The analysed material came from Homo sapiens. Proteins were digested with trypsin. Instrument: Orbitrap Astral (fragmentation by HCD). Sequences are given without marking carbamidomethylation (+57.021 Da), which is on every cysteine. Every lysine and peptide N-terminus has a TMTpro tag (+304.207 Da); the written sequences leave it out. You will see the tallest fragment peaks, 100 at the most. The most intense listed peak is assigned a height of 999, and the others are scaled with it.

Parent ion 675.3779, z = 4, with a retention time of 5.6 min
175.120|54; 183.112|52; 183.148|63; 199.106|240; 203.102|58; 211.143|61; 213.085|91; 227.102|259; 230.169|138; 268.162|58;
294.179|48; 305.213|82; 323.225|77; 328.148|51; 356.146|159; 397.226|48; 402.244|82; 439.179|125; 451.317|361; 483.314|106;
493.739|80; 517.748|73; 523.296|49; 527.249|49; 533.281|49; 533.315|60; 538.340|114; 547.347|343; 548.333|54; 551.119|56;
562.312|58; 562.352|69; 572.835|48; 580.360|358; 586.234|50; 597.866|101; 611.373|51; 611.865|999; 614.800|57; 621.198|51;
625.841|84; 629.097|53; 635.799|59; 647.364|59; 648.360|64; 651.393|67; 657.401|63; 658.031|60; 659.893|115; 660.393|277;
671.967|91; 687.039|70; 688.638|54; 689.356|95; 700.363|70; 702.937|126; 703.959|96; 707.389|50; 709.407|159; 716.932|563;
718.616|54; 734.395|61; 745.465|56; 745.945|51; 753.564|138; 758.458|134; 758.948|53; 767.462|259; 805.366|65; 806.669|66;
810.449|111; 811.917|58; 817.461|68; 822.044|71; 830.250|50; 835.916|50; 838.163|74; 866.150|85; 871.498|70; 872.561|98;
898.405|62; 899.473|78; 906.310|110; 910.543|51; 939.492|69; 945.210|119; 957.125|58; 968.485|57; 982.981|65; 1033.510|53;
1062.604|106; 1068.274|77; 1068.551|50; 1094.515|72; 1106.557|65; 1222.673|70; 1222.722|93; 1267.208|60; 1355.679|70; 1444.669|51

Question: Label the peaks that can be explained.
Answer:
183.15,int(PL-CO)
199.11,int(TP)
211.14,int(PL)
227.10,int(EP)
305.21,tag ion
328.15,int(TPE)
356.15,int(PEE)
451.32,y1
483.31,b3²⁺
538.34,b5-H2O²⁺
547.35,b5²⁺
562.35,y2-H2O
580.36,y2
586.23,int(PEETE)
611.87,b6²⁺
660.39,b7²⁺
709.41,y3
716.93,b8²⁺
758.46,b9-H2O²⁺
758.95,b9-NH3²⁺
767.46,b9²⁺
810.45,y4
871.50,b11-H2O²⁺
939.49,y5
1222.72,b6

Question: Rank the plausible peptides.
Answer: KIDGAEPLTPEETEEK, probability 99%